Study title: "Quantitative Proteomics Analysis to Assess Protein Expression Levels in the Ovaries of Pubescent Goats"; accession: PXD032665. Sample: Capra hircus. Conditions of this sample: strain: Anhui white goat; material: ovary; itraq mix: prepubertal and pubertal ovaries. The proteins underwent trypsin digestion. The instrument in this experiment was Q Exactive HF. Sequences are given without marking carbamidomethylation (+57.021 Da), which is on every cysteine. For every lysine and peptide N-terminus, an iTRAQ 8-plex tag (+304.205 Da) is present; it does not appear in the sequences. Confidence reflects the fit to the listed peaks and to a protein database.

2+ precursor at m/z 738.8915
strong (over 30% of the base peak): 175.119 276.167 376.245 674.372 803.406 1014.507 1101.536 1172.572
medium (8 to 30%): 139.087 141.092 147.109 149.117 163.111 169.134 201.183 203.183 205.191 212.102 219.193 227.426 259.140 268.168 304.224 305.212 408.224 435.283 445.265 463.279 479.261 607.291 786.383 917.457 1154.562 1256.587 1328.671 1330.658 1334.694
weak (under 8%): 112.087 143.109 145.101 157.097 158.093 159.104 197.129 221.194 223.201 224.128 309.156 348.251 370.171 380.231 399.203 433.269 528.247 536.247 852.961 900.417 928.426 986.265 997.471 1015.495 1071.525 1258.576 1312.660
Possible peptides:
1) ASPNPVAMETR (99%)
Mods: only the fixed ones | Elemental formula: C55[13C]7H105N18[15N]O20S | Theoretical neutral mass: 1475.7709 Da | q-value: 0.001 | Stretches of unproven order: P5-V6, M8-E9
Identified fragments: 1014.507 -> y9; 376.245 -> b1; 276.167 -> y2; 1101.536 -> y10; 803.406 -> y7; 674.372 -> b4; 175.119 -> y1; 463.279 -> b2; 212.102 -> int(PN); 435.283 -> a2; 268.168 -> int(PVA); 445.265 -> b2-18; 169.134 -> int(PV-28); 607.291 -> y5; 917.457 -> y8; 259.140 -> y2-17; 786.383 -> y7-17; 305.212 -> cleaved tag; 408.224 -> int(PNPV); 479.261 -> int(PNPVA); 309.156 -> int(PNP); 900.417 -> y8-17; 348.251 -> a1; 528.247 -> int(PVAME); 536.247 -> y4; 158.093 -> y1-17; 112.087 -> imm R-17; 997.471 -> y9-17; 197.129 -> int(PV)